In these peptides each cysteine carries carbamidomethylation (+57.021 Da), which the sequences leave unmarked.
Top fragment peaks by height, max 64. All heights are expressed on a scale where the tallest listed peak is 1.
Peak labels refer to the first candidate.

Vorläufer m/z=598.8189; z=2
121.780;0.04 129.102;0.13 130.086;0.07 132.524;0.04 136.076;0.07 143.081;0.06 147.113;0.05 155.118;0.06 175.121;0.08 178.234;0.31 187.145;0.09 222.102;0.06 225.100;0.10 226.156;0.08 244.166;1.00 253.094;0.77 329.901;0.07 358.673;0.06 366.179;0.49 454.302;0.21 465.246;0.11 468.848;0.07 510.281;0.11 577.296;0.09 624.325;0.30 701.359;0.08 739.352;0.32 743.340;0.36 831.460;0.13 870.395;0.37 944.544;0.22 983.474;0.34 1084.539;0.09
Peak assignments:
y1 147.113
y2 244.166
y4 454.302
y7 831.460
y8 944.544
b2 253.094
b3 366.179
b4 465.246
b6 743.340
y1-H2O 129.102
y1-NH3 130.086
y2-H2O 226.156
a2 225.100
imm Y 136.076
Likeliest peptide: DHIVYDPIPK
Reliability: 85%
Lower-ranked matches: DHLVYDPIPK, 10%
Leucine and isoleucine cannot be told apart here.
Modified residues: none
Elemental formula: C56H85N13O16
Theoretical neutral mass: 1195.6237 Da
Mass error: -0.4 ppm
Observed mass: 1195.623 Da
Residues the ladder does not order: D1-H2, Y5-D6, P7-I8

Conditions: The study's record names Spodoptera frugiperda and Trichoplusia ni. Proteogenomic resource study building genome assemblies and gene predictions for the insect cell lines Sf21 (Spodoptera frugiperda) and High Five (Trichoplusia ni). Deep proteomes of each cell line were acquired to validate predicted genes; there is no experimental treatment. The sample: strain: High Five; material: cells; extract: tryptic peptides, high pH reversed-phase prefractionated; method: MaxQuant Andromeda peak list, HCD FTMS. Cleaved with trypsin. The peak lists were processed by MaxQuant, which moves fragments of known charge to their 1+ m/z.